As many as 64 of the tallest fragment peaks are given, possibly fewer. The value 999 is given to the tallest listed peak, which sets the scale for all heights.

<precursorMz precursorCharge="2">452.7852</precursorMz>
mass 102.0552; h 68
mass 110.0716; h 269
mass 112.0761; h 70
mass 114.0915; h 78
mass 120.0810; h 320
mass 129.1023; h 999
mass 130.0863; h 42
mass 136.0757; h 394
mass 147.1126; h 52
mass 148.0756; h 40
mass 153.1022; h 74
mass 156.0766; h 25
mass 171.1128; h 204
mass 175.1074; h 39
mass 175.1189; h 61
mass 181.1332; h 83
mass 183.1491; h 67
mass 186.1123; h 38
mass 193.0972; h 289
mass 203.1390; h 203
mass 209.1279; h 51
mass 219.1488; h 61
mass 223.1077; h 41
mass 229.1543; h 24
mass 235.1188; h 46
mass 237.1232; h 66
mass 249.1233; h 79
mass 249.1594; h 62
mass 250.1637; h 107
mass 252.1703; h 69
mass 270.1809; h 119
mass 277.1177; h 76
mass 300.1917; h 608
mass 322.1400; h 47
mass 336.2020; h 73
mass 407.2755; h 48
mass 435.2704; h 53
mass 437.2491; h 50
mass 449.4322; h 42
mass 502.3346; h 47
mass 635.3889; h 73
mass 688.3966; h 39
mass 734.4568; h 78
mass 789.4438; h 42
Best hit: IGVSIFLR - 95%
Modified residues: none
Calculated monoisotopic mass: 903.5542 Da
Precursor error: +1.8 ppm
Bonds covered: 4 of 7
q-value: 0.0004
Measured neutral mass: 903.556 Da
Fragment assignments:
mass 102.0552; h 68; ann ?
mass 110.0716; h 269; ann ?
mass 112.0761; h 70; ann ?
mass 114.0915; h 78; ann ?
mass 120.0810; h 320; ann imm. F
mass 129.1023; h 999; ann ?
mass 130.0863; h 42; ann ?
mass 136.0757; h 394; ann ?
mass 147.1126; h 52; ann ?
mass 148.0756; h 40; ann ?
mass 153.1022; h 74; ann b2-H2O
mass 156.0766; h 25; ann ?
mass 171.1128; h 204; ann b2
mass 175.1074; h 39; ann ?
mass 175.1189; h 61; ann y1
mass 181.1332; h 83; ann ?
mass 183.1491; h 67; ann ?
mass 186.1123; h 38; ann ?
mass 193.0972; h 289; ann ?
mass 203.1390; h 203; ann ?
mass 209.1279; h 51; ann ?
mass 219.1488; h 61; ann ?
mass 223.1077; h 41; ann ?
mass 229.1543; h 24; ann ?
mass 235.1188; h 46; ann ?
mass 237.1232; h 66; ann ?
mass 249.1233; h 79; ann ?
mass 249.1594; h 62; ann ?
mass 250.1637; h 107; ann ?
mass 252.1703; h 69; ann b3-H2O
mass 270.1809; h 119; ann b3
mass 277.1177; h 76; ann ?
mass 300.1917; h 608; ann ?
mass 322.1400; h 47; ann ?
mass 336.2020; h 73; ann ?
mass 407.2755; h 48; ann ?
mass 435.2704; h 53; ann y3
mass 437.2491; h 50; ann ?
mass 449.4322; h 42; ann ?
mass 502.3346; h 47; ann ?
mass 635.3889; h 73; ann y5
mass 688.3966; h 39; ann ?
mass 734.4568; h 78; ann y6
mass 789.4438; h 42; ann ?

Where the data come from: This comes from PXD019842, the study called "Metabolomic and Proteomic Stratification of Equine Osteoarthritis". Sample from Equus caballus. Protein digestion was performed with trypsin. These spectra were measured on Q Exactive.